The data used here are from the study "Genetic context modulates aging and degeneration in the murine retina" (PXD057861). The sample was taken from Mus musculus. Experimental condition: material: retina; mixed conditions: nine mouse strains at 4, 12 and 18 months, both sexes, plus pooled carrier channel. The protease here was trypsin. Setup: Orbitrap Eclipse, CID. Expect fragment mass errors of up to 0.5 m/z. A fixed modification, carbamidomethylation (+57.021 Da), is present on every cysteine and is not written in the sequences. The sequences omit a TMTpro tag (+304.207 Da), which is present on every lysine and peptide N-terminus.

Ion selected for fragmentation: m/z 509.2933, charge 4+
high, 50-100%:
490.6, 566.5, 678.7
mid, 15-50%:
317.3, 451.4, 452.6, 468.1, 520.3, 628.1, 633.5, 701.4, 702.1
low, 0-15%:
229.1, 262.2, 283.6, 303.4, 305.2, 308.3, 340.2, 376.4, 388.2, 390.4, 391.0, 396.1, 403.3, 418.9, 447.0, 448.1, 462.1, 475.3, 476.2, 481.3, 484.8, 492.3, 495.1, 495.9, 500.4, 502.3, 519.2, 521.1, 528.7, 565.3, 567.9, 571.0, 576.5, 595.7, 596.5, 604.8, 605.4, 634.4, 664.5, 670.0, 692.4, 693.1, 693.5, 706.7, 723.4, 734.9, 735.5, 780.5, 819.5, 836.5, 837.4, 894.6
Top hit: NTLFNLSNFLDK (near certain)
Theoretical neutral mass: 2033.1443 Da; Precursor error: -0.1 ppm; Matched intensity: 59%; Bonds covered: 7 of 11
Marked peaks: 451.4 = y1, 566.5 = y2, 283.6 = y2++, 571.0 = y7++, 628.1 = y8++, 701.4 = y9++, 520.3 = b2, 633.5 = b3, 317.3 = b3++, 780.5 = b4, 391.0 = b4++, 894.6 = b5, 678.7 = b9++, 502.3 = b2-H2O, 492.3 = a2, 521.1 = b2 isotope, 634.4 = b3 isotope